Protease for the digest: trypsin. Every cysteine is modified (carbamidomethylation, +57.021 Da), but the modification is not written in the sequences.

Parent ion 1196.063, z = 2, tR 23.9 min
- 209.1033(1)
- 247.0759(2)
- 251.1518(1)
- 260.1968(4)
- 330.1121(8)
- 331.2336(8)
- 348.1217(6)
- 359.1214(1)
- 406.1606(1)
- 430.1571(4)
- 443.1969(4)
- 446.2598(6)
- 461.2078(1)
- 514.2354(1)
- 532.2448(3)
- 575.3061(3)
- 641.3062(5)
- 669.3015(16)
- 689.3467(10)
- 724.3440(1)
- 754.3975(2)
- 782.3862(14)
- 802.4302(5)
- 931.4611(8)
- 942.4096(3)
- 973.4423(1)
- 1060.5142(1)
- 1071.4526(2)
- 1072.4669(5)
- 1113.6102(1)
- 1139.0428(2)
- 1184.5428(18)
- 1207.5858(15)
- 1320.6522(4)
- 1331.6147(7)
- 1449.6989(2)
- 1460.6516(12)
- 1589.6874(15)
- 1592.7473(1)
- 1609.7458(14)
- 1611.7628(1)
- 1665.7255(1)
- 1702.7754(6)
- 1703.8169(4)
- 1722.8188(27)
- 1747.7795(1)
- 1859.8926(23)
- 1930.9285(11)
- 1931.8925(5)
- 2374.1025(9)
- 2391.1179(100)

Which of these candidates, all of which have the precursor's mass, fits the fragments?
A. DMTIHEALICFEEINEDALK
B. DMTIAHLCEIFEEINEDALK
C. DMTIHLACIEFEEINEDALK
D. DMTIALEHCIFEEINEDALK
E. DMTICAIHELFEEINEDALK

Select B (DMTIAHLCEIFEEINEDALK). The matched b and y ions number 19 for A, 29 for B, 23 for C, 23 for D and 23 for E.

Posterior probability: 99%
Identified fragments: y2 = 260.20; y3 = 331.23; y4 = 446.26; y5 = 575.31; y6 = 689.35; y7 = 802.43; y8 = 931.46; y9 = 1060.51; y10 = 1207.59; y11 = 1320.65; y12 = 1449.70; y13 = 1609.75; y14 = 1722.82; y15 = 1859.89; y16 = 1930.93; b2 = 247.08; b3 = 348.12; b4 = 461.21; b5 = 532.24; b6 = 669.30; b7 = 782.39; b8 = 942.41; b9 = 1071.45; b10 = 1184.54; b11 = 1331.61; b12 = 1460.65; b13 = 1589.69; b14 = 1702.78; b16^2+ = 973.44; b3-18 = 330.11; b4-18 = 443.20; b5-18 = 514.24; a6 = 641.31; a7 = 754.40; prec = 2391.12; internal AH = 209.10; internal HL = 251.15; internal NED = 359.12; internal FEE = 406.16; internal NEDA = 430.16